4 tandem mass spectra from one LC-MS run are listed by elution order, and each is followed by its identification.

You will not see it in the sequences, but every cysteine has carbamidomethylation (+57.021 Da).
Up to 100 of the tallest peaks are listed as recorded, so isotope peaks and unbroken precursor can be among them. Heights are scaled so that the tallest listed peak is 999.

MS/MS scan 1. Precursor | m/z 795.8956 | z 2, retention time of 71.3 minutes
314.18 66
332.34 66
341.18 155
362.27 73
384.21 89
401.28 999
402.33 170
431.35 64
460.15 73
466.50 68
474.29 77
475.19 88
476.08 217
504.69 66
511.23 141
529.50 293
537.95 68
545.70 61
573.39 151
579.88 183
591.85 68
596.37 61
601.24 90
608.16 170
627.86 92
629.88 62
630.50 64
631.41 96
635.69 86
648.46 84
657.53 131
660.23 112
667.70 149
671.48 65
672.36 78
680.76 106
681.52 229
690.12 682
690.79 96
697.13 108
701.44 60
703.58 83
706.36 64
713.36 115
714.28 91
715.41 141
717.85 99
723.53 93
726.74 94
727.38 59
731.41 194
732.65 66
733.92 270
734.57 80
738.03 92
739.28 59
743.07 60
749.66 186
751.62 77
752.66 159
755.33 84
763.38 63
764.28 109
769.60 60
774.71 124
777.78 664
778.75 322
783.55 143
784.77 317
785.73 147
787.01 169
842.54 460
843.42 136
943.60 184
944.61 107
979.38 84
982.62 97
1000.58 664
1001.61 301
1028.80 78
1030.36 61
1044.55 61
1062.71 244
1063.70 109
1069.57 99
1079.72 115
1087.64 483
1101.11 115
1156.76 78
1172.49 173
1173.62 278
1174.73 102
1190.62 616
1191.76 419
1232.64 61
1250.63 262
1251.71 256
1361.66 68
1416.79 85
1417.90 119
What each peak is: 401.28: y3, 529.50: y4, 657.53: y5, 842.54: y7, 943.60: y8, 1000.58: y9, 1087.64: y10, 1250.63: y11, 690.12: y12(2+), 341.18: b3, 648.46: b6, 749.66: b7, 1062.71: b10, 1190.62: b11, 1416.79: b13, 982.62: y9-H2O, 1232.64: y11-H2O, 1361.66: y12-NH3, 573.39: b5-H2O, 630.50: b6-H2O, 631.41: b6-NH3, 731.41: b7-H2O, 1044.55: b10-H2O, 1173.62: b11-NH3, 787.01: prec-H2O(2+), 402.33: y3+i, 843.42: y7+i, 944.61: y8+i, 1001.61: y9+i, 1063.70: b10+i, 1174.73: b11-NH3+i, 1191.76: b11+i, 1251.71: y11+i
Best hit: VLQYSGTGQQQPER [high]
Mods: none; Precursor error: -2.0 ppm; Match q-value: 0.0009

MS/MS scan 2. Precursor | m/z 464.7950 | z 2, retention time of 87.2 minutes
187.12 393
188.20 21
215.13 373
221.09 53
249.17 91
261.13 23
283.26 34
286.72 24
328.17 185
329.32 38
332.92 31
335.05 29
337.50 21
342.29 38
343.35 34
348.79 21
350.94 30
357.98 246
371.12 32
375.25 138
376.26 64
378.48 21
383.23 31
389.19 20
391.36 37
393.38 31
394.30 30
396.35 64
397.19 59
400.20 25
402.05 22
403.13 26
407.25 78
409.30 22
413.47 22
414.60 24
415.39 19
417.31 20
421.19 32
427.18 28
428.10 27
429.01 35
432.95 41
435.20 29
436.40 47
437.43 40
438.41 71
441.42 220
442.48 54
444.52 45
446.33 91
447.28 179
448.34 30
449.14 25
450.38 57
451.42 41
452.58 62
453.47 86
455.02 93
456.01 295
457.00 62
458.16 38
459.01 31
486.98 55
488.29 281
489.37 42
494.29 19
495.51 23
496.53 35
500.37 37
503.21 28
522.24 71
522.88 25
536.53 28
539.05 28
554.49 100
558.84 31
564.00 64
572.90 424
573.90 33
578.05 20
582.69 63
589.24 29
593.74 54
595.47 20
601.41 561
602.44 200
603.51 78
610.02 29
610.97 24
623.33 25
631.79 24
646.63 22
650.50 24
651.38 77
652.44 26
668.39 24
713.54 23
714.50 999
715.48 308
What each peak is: 261.13: y2, 375.25: y3, 488.29: y4, 601.41: y5, 714.50: y6, 357.98: y6(2+), 215.13: b2, 328.17: b3, 441.42: b4, 554.49: b5, 668.39: b6, 650.50: b6-H2O, 187.12: a2, 456.01: prec-H2O(2+), 442.48: b4+i, 489.37: y4+i, 602.44: y5+i, 715.48: y6+i
Best hit: TLILINNK [high]
Mods: none; Precursor error: +0.1 ppm; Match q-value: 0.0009

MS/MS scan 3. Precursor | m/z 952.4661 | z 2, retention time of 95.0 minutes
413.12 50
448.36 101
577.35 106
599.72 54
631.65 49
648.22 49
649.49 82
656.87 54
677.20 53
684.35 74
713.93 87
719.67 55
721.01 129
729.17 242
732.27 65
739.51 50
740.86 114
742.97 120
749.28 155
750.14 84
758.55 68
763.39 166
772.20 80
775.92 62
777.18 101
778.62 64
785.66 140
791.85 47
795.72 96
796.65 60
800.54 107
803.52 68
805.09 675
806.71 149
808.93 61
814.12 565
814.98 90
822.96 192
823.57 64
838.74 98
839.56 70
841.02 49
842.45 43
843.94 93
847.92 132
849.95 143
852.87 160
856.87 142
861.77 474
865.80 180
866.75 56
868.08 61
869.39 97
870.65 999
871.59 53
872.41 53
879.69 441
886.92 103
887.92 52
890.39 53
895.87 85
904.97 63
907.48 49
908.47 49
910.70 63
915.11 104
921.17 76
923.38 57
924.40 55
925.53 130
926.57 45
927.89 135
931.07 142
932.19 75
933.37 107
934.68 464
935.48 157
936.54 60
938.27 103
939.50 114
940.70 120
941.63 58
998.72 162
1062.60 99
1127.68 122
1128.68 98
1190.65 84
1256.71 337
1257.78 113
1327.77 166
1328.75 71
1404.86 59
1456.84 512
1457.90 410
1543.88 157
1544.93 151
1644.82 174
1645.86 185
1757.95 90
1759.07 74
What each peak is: 448.36: y4, 577.35: y5, 1062.60: y9, 1190.65: y10, 1404.86: y12, 842.45: b7, 998.72: b8, 1127.68: b9, 1256.71: b10, 1327.77: b11, 1456.84: b12, 729.17: b12(2+), 1543.88: b13, 1644.82: b14, 1757.95: b15, 879.69: b15(2+), 814.12: b14-H2O(2+), 870.65: b15-H2O(2+), 822.96: b14(2+) or y14-H2O(2+), 1128.68: b9+i, 1257.78: b10+i, 1328.75: b11+i, 1457.90: b12+i, 1544.93: b13+i, 1759.07: b15+i
Best hit: LQEETLQREEAESTLQ [high]
Mods: none; Precursor error: +0.3 ppm; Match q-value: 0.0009

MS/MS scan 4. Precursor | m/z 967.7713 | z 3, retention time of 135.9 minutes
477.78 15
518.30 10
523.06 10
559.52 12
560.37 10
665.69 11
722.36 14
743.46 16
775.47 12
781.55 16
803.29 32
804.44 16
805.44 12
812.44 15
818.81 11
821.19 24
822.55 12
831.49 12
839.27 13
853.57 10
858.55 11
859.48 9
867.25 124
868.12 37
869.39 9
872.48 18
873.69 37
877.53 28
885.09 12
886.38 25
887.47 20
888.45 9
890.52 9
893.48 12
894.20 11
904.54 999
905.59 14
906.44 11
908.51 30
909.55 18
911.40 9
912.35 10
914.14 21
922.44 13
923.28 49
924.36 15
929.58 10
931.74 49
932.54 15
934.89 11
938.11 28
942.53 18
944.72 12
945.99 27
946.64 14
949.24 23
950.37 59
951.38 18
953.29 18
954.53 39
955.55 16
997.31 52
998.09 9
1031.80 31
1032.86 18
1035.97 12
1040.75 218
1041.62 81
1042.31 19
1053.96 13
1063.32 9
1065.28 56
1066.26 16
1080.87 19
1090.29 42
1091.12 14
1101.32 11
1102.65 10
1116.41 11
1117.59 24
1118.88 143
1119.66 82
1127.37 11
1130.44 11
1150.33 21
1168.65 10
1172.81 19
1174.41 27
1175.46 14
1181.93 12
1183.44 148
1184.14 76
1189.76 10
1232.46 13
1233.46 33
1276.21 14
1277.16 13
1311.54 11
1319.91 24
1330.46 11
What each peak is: 954.53: y7, 1117.59: y8, 867.25: y14(2+), 931.74: y15(2+), 1040.75: y17(2+), 1090.29: y18(2+), 1118.88: y19(2+), 1183.44: y20(2+), 1319.91: y23(2+), 821.19: b8, 908.51: b9, 1184.14: b21(2+), 803.29: b8-H2O, 804.44: b8-H2O+i, 909.55: b9+i, 955.55: y7+i
Best hit: DFSSVEGVSMEPGTFNVYPCYHLHK picked at isotope +1 [fairly high]; alternatively DFSSVEGVSMEPGTFN[Deamidated]VYPCYHLHK [very low]
Either deamidation, or the instrument picked a heavier isotope.
Mods: only the fixed ones; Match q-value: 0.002

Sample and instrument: The biological material was derived from Sus scrofa domesticus. Proteomic characterisation of the extracellular matrix extracted from decellularised porcine breast fatty tissue, used to make hydrogels and porous scaffolds for spatial culture of human breast cells. Decellularisation with detergents (conventional method versus a modified method) was followed by protein extraction with a urea/thiourea gradient and LC-MS/MS identification. Sample details: material: decellularized breast fatty tissue extracellular matrix. Protease: trypsin. Analysis was carried out on LTQ Orbitrap Elite. Fragments were measured at unit resolution, so match them within 0.5 m/z.